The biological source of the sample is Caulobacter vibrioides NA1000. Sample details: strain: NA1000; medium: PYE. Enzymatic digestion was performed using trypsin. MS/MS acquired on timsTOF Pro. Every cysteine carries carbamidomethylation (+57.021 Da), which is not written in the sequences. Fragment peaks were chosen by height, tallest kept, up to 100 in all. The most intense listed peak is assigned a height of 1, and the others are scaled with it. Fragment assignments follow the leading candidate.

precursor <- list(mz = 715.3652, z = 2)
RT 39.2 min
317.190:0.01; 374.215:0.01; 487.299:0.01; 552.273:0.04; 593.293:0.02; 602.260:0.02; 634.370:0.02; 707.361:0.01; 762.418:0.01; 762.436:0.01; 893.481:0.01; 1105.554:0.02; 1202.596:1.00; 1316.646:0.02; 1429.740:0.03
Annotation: y(3) at 317.190; y(4) at 374.215; y(5) at 487.299; y(11)-NH3++ at 593.293; y(6) at 634.370; y(7) at 762.418; y(8) at 893.481; y(10) at 1105.554; y(11) at 1202.596; y(12) at 1316.646
Possible sequences:
- LNPPDMQFIGAAR (very strong, 99%)
Elemental formula: C63H100N18O18S; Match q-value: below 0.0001; Protein's organism: Caulobacter vibrioides